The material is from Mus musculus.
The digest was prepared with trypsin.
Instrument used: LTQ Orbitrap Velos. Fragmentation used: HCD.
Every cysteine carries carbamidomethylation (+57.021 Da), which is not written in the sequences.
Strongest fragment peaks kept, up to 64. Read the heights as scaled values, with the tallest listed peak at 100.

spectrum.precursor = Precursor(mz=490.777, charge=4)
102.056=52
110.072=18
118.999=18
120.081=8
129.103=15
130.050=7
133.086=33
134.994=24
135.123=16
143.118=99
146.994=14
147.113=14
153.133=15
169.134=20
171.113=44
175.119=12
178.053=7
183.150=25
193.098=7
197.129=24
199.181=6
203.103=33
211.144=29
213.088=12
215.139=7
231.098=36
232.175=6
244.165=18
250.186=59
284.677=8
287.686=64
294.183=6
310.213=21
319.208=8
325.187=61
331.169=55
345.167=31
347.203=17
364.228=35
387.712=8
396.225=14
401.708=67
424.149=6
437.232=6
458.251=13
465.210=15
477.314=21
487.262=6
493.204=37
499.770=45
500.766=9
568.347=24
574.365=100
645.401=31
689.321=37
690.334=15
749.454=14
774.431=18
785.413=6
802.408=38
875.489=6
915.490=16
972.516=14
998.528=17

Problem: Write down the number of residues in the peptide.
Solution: Residue count: 18.

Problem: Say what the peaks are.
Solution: {"imm(E)": 102.056, "imm(H)": 110.072, "y1-H2O": 135.123, "a2": 143.118, "y1": 153.133, "b2": 171.113, "y2-H2O": 232.175, "y2": 250.186, "y5(2+)": 287.686, "internal-PVL": 310.213, "internal-PLN": 325.187, "y3-NH3": 347.203, "y3": 364.228, "internal-APLN": 396.225, "y4": 477.314, "internal-PEEH": 493.204, "y5": 574.365, "y6": 645.401, "internal-PEEHPV": 689.321, "y8": 875.489, "b9": 972.516}

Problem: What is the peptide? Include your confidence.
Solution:
  VAPEEHPVLLTEAPLNPK(+6), probability 0.99

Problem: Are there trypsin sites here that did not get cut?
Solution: No.

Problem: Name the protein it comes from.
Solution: Actin, cytoplasmic 2 (Actg1, P63260), residues 96 to 113 (shared; other genes: 1).

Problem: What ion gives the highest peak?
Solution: What appears at m/z 574.365 is y5, namely the last 5 residues (PLNPK), charge 1+.